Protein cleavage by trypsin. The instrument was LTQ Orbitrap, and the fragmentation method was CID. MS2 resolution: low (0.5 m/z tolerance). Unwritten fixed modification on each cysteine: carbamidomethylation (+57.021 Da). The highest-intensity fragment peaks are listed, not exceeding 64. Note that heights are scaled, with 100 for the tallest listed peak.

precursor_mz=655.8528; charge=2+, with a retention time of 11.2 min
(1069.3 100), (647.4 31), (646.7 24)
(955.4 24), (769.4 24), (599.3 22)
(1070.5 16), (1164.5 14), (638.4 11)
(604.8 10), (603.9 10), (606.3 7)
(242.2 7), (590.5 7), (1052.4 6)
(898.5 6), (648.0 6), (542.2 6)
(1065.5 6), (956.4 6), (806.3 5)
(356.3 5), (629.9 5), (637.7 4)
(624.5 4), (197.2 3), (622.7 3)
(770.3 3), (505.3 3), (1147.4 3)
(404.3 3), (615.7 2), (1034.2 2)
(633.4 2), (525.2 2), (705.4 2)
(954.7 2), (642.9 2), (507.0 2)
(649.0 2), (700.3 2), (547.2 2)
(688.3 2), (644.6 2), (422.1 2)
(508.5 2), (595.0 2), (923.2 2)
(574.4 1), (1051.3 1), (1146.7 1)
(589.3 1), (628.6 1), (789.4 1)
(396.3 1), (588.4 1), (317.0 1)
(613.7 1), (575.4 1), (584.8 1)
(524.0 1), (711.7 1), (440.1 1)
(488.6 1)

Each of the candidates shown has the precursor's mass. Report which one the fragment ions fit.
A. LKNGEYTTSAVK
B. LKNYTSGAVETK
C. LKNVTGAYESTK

Answer: A
Per candidate, the matched b and y ions number 16 for A, 9 for B and 8 for C.

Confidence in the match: 0.99
What each peak is: 242.2 b2 | 356.3 b3 | 404.3 y4 | 505.3 y5 | 542.2 b5 | 599.3 y11 2+ | 606.3 y6 | 646.7 prec-H2O 2+ | 705.4 b6 | 769.4 y7 | 770.3 y7 isotope | 806.3 b7 | 898.5 y8 | 955.4 y9 | 956.4 y9 isotope | 1052.4 y10-NH3 | 1065.5 b10 | 1069.3 y10 | 1070.5 y10 isotope | 1164.5 b11